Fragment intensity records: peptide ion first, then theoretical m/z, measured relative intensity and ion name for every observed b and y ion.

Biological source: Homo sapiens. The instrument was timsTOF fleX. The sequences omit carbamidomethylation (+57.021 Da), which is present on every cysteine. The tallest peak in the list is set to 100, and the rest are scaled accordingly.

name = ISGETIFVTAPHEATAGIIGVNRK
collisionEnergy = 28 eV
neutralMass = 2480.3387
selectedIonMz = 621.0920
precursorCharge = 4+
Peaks
488.235: 100 b5
941.021: 83 y18²⁺
867.487: 66 y17²⁺
727.370: 58 b14²⁺
997.563: 56 y19²⁺
1048.087: 50 y20²⁺
847.456: 48 b8
767.428: 45 y15²⁺
550.333: 44 y11²⁺
731.910: 38 y14²⁺
817.952: 36 y16²⁺
387.187: 35 b4
1028.621: 34 y10
841.923: 34 b17²⁺
573.347: 33 y5
856.536: 28 y8
799.515: 26 y7
516.325: 23 y4
927.573: 23 y9
686.431: 19 y6
601.319: 16 b6
1228.701: 13 y12
1365.760: 6 y13

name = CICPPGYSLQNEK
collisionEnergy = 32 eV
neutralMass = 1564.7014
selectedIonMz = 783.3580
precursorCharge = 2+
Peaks
1132.563: 100 y10
848.343: 84 b7
718.373: 71 y6
518.257: 66 y4
274.122: 60 b2
434.153: 58 b3
1035.510: 56 y9
1292.594: 47 y11
881.436: 46 y7
390.198: 22 y3
938.458: 12 y8
1419.603: 12 b12

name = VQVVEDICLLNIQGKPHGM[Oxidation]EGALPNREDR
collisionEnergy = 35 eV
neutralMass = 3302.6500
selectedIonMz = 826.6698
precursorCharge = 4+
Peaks
1124.566: 100 y20²⁺
954.461: 89 y17²⁺
797.873: 73 y14²⁺
426.271: 70 b4
1027.528: 69 y9
555.314: 66 b5
327.203: 64 b3
1524.809: 61 b13
783.425: 52 b7
670.341: 51 b6
890.431: 47 y16²⁺
1068.024: 47 y19²⁺
749.347: 44 y13²⁺
1056.539: 28 b9
943.455: 26 b8
1169.623: 24 b10
899.469: 10 y7
972.522: 10 b17²⁺